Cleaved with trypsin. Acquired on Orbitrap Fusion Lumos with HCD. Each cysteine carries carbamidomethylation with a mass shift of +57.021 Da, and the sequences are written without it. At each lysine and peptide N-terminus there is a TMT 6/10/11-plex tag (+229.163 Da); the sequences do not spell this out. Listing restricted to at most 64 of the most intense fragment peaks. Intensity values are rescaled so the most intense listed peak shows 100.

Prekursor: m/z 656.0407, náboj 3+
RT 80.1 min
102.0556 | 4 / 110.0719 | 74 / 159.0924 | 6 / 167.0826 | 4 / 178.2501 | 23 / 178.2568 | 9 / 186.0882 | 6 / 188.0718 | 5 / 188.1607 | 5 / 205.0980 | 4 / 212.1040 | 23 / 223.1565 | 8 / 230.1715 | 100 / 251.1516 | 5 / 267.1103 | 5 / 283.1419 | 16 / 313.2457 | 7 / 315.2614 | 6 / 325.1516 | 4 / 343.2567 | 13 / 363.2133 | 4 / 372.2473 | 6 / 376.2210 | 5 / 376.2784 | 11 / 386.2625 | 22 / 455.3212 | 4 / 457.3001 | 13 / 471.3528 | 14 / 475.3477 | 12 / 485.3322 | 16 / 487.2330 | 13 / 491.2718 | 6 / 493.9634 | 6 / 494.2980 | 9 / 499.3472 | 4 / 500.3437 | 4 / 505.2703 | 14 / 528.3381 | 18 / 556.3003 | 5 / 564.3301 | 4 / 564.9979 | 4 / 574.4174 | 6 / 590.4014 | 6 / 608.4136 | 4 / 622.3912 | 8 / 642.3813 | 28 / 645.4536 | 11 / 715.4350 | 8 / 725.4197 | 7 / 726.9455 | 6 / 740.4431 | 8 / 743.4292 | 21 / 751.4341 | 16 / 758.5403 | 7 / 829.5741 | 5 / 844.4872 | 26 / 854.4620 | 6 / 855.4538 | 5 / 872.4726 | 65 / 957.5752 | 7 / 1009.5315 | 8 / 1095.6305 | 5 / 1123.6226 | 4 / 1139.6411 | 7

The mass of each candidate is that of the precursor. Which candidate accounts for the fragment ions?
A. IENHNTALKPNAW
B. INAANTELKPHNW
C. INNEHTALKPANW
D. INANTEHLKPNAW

Answer: D

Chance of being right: 99%
Peak labels: tag ion 230.1715; H immonium 110.0719; b6 872.4726; b4 642.3813; y5 844.4872; int PN 212.1040; b5 743.4292; b3 528.3381; int PNA 283.1419; int LK 471.3528; b7++ 505.2703; b2 457.3001; y4 487.2330; b1 343.2567; b9++ 740.4431; int HL-CO 223.1565; a5 715.4350; b7 1009.5315; b5-H2O 725.4197; y6 957.5752; int NA 186.0882; a1 315.2614; W immonium 159.0924; b6-H2O 854.4620; b6-NH3 855.4538; int HL 251.1516; int EH 267.1103; y1 205.0980; E immonium 102.0556; a3 500.3437; int HLK 608.4136; int KP 455.3212